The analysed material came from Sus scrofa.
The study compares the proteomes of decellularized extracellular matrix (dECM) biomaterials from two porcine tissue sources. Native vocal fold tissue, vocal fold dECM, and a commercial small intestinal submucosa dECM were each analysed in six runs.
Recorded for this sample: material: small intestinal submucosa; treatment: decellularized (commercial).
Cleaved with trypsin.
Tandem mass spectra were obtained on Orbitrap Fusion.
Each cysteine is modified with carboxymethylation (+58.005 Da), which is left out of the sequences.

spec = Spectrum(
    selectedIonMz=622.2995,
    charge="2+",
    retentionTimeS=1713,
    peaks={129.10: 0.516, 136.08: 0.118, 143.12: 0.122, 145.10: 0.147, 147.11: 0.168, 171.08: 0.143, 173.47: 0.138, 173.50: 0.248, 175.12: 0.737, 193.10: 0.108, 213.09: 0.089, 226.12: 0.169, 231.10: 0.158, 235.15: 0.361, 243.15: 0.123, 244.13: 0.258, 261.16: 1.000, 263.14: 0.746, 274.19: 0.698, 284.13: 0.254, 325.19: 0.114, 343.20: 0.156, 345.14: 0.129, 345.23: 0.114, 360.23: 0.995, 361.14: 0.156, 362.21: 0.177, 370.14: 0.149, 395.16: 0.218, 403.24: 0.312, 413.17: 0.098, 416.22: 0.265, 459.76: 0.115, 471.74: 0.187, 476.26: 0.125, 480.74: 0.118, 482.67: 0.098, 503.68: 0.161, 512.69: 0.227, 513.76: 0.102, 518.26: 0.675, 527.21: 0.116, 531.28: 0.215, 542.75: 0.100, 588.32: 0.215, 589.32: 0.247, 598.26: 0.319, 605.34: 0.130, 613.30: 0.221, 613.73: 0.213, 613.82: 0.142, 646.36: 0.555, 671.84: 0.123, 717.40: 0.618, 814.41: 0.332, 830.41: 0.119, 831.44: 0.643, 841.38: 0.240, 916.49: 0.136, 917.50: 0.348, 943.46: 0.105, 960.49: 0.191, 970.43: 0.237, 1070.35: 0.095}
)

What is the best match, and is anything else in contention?
(-17.03)-QATENAKDEVR
Confidence in the match: very high

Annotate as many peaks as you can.
175.12 [y1+] | 274.19 [y2+] | 518.26 [y4+] | 831.44 [y7+] | 717.40 [y6+] | 646.36 [y5+] | 814.41 [y7-NH3+] | 598.26 [b6+] | 403.24 [y3+] | 416.22 [y7++] | 244.13 [KD internal] | 284.13 [b3+] | 841.38 [b8+] | 970.43 [b9+] | 613.30 [parent-H2O++] | 395.16 [b4-H2O+] | 531.28 [y9++] | 960.49 [y8+] | 471.74 [y8-H2O++] | 231.10 [TE internal] | 345.14 [TEN internal] | 480.74 [y8++] | 527.21 [b5+] | 943.46 [y8-NH3+] | 413.17 [b4+] | 213.09 [TE-H2O internal]